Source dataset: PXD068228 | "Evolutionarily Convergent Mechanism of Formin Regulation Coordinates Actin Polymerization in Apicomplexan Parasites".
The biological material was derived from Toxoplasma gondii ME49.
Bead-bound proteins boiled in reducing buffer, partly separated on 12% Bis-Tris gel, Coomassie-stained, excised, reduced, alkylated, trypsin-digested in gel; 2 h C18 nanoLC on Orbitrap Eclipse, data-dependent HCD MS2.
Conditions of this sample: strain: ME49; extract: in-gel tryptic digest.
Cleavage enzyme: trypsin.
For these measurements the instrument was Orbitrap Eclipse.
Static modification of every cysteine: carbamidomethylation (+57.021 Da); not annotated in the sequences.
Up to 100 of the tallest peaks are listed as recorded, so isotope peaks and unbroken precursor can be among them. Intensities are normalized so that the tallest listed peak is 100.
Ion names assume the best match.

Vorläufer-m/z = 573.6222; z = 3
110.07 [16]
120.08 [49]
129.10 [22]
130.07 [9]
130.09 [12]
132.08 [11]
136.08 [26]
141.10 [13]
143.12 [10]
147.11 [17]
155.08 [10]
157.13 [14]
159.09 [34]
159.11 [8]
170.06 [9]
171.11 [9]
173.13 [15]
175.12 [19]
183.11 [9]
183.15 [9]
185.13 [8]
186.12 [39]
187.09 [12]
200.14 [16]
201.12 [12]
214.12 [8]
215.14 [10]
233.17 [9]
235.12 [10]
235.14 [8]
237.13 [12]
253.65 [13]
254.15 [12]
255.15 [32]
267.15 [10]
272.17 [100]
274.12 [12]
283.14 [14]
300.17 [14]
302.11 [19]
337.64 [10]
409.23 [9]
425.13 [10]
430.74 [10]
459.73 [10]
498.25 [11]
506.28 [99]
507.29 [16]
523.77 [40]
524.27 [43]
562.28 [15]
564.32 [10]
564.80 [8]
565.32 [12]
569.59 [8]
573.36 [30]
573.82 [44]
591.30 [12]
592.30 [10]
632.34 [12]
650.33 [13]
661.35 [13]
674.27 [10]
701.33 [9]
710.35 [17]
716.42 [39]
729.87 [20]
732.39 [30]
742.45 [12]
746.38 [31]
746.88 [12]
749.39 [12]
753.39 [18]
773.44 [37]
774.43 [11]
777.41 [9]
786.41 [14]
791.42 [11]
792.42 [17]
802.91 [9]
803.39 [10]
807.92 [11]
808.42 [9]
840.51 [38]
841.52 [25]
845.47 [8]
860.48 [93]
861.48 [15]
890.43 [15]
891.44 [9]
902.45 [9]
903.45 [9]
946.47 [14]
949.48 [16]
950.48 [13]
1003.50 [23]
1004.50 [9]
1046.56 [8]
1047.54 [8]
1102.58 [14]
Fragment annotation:
y1 +R	175.12
y2 +P	272.17
y3 +H	409.23
y4 +P	506.28
y4 2+	253.65
y6 +PL	716.42
y7 +G	773.44
y8 +S	860.48
y8 2+	430.74
y13 2+	710.35
b2 +WI	300.17
y2-NH3	255.15
y13-H2O 2+	701.33
imm(H)	110.07
imm(W)	159.09
y4 isotope	507.29
y8 isotope	861.48
Best match: WIEEDSVSGPLPHPR
Reliability: 99%
Modified residues: none
Chemical formula: C77H115N21O24
Error: +1.4 ppm
Intensity explained: 32%
Cleavages seen: 8 of 14
From protein: Tyrosine kinase-like (TKL) protein (TGME49_301270, A0A125YK18)
Taxon: Toxoplasma gondii
Measured neutral mass: 1717.845 Da
Order taken from the database: W1-I2, E3-V7, P10-L11